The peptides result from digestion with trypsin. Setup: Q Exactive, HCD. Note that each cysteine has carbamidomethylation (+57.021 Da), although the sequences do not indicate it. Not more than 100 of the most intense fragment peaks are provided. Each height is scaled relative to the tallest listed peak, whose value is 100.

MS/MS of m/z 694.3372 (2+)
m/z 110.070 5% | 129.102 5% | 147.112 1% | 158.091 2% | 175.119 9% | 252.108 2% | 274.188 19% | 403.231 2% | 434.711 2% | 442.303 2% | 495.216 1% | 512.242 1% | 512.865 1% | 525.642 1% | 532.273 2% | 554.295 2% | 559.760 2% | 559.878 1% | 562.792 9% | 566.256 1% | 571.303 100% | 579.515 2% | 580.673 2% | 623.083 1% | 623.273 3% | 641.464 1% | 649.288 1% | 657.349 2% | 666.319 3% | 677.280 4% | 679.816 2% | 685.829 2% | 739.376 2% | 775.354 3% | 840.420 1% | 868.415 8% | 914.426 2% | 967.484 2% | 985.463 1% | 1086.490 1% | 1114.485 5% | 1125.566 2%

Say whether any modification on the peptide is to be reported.
No modifications to list.

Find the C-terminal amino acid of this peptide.
The residue is arginine (R).

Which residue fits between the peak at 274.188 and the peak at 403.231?
Subtraction gives 129.043, which matches the residue mass of glutamate (E) (129.043).

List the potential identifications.
MDPLRNEEEVR
Conf.: 0.99

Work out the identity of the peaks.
{"y1 +R": 175.119, "y2 +V": 274.188, "y3 +E": 403.231, "y4 +E": 532.273, "y6 +NE": 775.354, "y9^2 +PLR": 571.303, "b9": 1114.485, "y1-NH3": 158.091, "y7-NH3": 914.426, "y9-NH3^2": 562.792, "a9": 1086.490, "parent-NH3^2": 685.829, "int PLRNEE": 739.376}

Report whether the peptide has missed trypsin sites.
1 missed, following R5.